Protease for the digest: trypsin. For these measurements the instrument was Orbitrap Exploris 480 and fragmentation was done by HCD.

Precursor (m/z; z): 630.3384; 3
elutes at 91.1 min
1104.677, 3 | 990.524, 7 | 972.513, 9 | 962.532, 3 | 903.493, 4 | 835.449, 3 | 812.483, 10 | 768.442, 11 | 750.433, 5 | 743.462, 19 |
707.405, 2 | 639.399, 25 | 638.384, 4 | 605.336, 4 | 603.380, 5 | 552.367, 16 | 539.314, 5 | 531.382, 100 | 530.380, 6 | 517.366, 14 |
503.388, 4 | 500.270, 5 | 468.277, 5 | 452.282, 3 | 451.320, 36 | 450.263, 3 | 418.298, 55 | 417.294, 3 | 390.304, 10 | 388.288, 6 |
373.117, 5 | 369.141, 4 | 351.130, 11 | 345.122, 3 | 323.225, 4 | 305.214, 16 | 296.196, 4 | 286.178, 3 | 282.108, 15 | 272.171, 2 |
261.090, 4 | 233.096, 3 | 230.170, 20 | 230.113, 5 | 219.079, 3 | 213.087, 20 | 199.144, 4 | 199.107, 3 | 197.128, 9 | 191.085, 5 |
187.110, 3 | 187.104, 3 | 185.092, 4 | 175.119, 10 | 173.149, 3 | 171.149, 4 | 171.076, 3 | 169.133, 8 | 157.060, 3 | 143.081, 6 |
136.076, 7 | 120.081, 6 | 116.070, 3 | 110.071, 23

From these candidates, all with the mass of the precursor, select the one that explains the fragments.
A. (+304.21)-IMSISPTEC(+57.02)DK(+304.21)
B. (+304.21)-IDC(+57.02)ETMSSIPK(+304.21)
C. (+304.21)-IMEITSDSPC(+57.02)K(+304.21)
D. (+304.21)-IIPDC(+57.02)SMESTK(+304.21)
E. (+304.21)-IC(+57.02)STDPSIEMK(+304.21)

Candidate D: (+304.21)-IIPDC(+57.02)SMESTK(+304.21). For the b and y ions, the match counts are 2 for A, 2 for B, 2 for C, 9 for D and 2 for E.

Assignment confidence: 0.99
Marked peaks:
b2 531.382
b1 418.298
y1 451.320
y3 639.399
int. PD 213.087
b4 743.462
whole tag 305.214
y2 552.367
y4 768.442
a1 390.304
b6-H2O 972.513
b6 990.524
int. SM-CO 191.085
y4-H2O 750.433
int. PDC(+57.02) 373.117
int. PD-CO 185.092
a2 503.388
b5 903.493
int. ME 261.090
int. ME-CO 233.096
int. SM 219.079
a6 962.532